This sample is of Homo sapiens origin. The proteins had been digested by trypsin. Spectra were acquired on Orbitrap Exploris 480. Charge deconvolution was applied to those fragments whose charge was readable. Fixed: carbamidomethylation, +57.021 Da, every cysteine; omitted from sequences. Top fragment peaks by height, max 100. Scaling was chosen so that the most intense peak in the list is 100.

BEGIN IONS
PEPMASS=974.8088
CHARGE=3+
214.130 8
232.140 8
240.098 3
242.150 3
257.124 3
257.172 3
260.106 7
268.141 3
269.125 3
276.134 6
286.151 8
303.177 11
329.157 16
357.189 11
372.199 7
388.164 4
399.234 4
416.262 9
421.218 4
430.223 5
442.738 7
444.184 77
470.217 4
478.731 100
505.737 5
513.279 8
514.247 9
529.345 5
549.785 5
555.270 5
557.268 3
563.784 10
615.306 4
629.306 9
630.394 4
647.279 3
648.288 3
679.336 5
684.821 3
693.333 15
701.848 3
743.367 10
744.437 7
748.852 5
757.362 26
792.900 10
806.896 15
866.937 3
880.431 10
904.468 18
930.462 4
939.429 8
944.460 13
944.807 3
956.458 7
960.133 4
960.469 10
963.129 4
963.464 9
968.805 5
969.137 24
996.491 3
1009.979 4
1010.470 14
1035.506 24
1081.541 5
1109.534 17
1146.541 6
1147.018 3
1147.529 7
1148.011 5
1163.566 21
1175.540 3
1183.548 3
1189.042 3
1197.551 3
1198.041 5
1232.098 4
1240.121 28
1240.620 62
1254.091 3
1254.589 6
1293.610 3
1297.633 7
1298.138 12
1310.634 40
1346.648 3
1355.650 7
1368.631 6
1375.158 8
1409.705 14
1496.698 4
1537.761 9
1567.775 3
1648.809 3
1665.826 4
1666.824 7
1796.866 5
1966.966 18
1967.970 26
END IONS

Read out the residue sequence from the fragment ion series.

The precursor is at m/z 974.8088, its charge is 3+, and its neutral mass is 2921.405 Da.

y ladder, starting at 19.018 for water plus a proton, read from the C-terminus:
y2 303.177: +284.159 = possibly Q + R (order not shown)
y3 416.262: +113.085 = L/I
y4 529.345: +113.083 = L/I
y5 630.394: +101.049 = T
y6 744.437: +114.043 = N
y7 904.468: +160.031 = C(+57.02)
y8 1035.506: +131.038 = M
y9 1163.566: +128.060 = Q
y10 1310.634: +147.068 = F
y11 1409.705: +99.071 = V
y12 1537.761: +128.056 = Q
y13 1665.826: +128.065 = Q
y14 1796.866: +131.040 = M
y16 1966.966: +170.100 = possibly A + V, or G + L/I (order not shown)
Interval from the last y ion to the full peptide (MH+): 955.45 = residues left unassigned

b ladder as read from the N-terminus, with a proton (1.007) as the base:
b2 214.130: +213.123 = possibly G + R, or N + V (order not shown)
b3 329.157: +115.027 = D
b4 444.184: +115.027 = D
b5 557.268: +113.084 = L/I
b ion 956.458: +399.190 = residues left unassigned

Sequence with mass gaps: (213.123 Da)DDL(399.190 Da)(170.100 Da)MQQVFQMCNTLL(284.159 Da). Mass does not tell L from I, so L stands for either.

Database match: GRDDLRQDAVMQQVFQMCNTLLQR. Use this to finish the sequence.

Gap 213.123 -> GR (213.123)
Gap 399.190 -> RQD (399.187)
Gap 170.100 -> AV (170.106)
Gap 284.159 -> QR (284.160)
The peptide's calculated mass is 2921.406 Da.

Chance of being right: 0.99
Matched peaks: 214.13: b2, 242.15: LQ internal, 257.12: QQ internal, 260.11: MQ internal, 276.13: FQ internal, 286.15: y2-17, 303.18: y2, 329.16: b3, 357.19: b6(2+), 388.16: MQQ internal, 399.23: y3-17, 416.26: y3, 421.22: b7(2+), 444.18: b4, 470.22: b8-17(2+), 478.73: b8(2+), 505.74: b9-17(2+), 513.28: DLRQ internal, 514.25: b9(2+), 529.35: y4, 555.27: b10-17(2+), 557.27: b5, 563.78: b10(2+), 629.31: b11(2+), 630.39: y5, 684.82: b12-17(2+), 693.33: b12(2+), 744.44: y6, 748.85: b13-17(2+), 757.36: b13(2+), 806.90: b14(2+), 880.43: b15(2+), 904.47: y7, 939.43: b8-17, 944.46: b16(2+), 956.46: b8, 968.81: prec-18(3+), 969.14: prec-17(3+), 1009.98: b17(2+), 1010.47: b9-17, 1035.51: y8, 1109.53: b10-17, 1146.54: y9-17, 1147.02: b19(2+), 1147.53: b19(2+)+i, 1163.57: y9, 1197.55: b20(2+), 1240.12: y20(2+), 1240.62: y20(2+)+i, 1254.09: b21(2+), 1254.59: b21(2+)+i, 1293.61: y10-17, 1297.63: y21(2+), 1298.14: y21(2+)+i, 1310.63: y10, 1346.65: y22-17(2+), 1368.63: b12-17, 1409.71: y11, 1496.70: b13-17, 1537.76: y12, 1665.83: y13, 1666.82: y13+i, 1796.87: y14, 1966.97: y16, 1967.97: y16+i